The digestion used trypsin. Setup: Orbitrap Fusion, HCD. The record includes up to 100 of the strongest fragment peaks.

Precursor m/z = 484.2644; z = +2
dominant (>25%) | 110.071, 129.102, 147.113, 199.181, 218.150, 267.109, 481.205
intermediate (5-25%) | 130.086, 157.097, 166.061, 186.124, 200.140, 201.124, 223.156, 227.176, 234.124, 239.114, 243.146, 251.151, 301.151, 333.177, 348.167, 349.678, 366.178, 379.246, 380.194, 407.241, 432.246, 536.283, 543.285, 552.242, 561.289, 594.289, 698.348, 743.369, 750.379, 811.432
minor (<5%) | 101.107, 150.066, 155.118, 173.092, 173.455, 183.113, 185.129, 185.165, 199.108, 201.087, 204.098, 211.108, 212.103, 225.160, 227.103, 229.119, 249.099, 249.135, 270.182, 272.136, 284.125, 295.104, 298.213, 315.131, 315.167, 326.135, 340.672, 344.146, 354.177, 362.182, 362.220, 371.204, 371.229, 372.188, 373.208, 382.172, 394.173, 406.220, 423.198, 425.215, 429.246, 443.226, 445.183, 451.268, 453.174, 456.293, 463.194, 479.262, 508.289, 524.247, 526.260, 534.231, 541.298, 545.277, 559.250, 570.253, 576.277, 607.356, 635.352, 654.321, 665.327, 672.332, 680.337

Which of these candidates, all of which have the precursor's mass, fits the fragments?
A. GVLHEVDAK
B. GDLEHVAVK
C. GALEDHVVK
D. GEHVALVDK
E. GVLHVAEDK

Answer: A
Matched ions (b and y): 15 for A, 2 for B, 1 for C, 3 for D and 9 for E.

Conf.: 99%
Peaks accounted for: 101.107 imm K, 110.071 imm H, 129.102 a2, 130.086 y1-NH3, 147.113 y1, 157.097 b2, 200.140 y2-H2O, 201.124 y2-NH3, 211.108 internal EV-H2O, 218.150 y2, 223.156 internal LH-CO, 229.119 internal EV, 239.114 internal HE-CO, 249.099 internal HE-H2O, 251.151 internal LH, 267.109 internal HE, 270.182 b3, 315.167 y3-H2O, 326.135 internal EVD-H2O, 333.177 y3, 340.672 y6-H2O 2+, 344.146 internal EVD, 348.167 internal HEV-H2O, 349.678 y6 2+, 362.182 internal LHE-H2O, 366.178 internal HEV, 379.246 a4, 380.194 internal LHE, 406.220 y7 2+, 407.241 b4, 432.246 y4, 479.262 internal VLHE, 481.205 internal HEVD, 508.289 a5, 536.283 b5, 561.289 y5, 607.356 a6, 635.352 b6, 680.337 y6-H2O, 698.348 y6, 750.379 b7, 811.432 y7